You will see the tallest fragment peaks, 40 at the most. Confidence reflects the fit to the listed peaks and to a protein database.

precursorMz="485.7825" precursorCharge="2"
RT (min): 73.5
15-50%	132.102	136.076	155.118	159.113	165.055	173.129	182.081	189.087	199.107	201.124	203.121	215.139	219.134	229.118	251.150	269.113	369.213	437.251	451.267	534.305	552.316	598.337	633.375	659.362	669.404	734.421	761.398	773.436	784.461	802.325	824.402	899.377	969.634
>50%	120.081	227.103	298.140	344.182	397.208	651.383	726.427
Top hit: HLLSTVTSI - confident
Mods: none
Molecular formula: C43H75N11O14
Calculated mass: 969.5495 Da
Matched intensity: 20%
Bond coverage: 6 of 8
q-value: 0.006
Stretches of unproven order: H1-L2, L3-S4
Annotated peaks:
y1	132.102
y2-18	201.124
y2	219.134
b2	251.150
b4	451.267
b5-18	534.305
b5	552.316
b6-18	633.375
b6	651.383
b7-18	734.421

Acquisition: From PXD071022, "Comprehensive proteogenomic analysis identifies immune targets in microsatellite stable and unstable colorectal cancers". The analysed material came from Homo sapiens. No protease step here; the peptides were measured undigested. Measurements were performed with Orbitrap Ascend as the instrument.